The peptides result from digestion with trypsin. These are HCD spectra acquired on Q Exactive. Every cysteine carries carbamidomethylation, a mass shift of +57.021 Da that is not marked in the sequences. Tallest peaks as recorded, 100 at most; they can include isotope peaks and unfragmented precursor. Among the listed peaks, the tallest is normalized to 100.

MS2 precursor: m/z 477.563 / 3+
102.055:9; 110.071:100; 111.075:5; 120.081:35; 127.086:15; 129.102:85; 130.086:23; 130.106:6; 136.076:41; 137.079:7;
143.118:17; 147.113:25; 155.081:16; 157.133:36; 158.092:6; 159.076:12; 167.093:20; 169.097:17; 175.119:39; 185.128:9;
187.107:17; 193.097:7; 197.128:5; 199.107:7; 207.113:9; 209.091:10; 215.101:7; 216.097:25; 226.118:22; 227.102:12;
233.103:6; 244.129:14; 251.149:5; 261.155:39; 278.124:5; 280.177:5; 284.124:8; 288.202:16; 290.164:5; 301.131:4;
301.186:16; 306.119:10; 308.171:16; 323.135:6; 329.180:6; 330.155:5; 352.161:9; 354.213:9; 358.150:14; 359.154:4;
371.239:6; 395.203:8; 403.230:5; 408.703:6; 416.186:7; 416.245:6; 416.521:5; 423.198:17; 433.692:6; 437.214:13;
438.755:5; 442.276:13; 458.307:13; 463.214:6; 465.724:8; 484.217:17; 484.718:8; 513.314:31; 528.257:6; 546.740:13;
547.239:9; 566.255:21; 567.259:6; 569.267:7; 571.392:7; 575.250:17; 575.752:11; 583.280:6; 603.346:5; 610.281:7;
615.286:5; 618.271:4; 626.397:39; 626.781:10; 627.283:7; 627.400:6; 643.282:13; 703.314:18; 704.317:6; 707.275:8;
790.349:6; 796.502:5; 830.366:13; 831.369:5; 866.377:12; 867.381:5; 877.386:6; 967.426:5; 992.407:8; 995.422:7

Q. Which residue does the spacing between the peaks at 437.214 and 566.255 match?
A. With a residue mass of 129.043, glutamate (E) matches the gap of 129.041.

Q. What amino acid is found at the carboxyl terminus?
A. Arginine, i.e. R.

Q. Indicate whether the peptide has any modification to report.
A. The answer is no.

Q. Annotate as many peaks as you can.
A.
y1 +R: 175.119
y3 +FD: 437.214
y4 +E: 566.255
y5 +H: 703.314
y5++: 352.161
y6 +Y: 866.377
y6++: 433.692
y7 +E: 995.422
y8++ +P: 546.740
y9++ +G: 575.250
y10+++ +P: 416.186
b2 +AL: 185.128
y1-NH3: 158.092
a2: 157.133
int GPE: 284.124
immonium E: 102.055
immonium H: 110.071
immonium F: 120.081
immonium Y: 136.076
immonium H M+1: 111.075
immonium Y M+1: 137.079
y10+++ M+1: 416.521
y8++ M+1: 547.239
y4 M+1: 567.259
y9++ M+1: 575.752
y5 M+1: 704.317
y6 M+1: 867.381

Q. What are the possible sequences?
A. ALPGPEYHEFDR
P(correct): 99%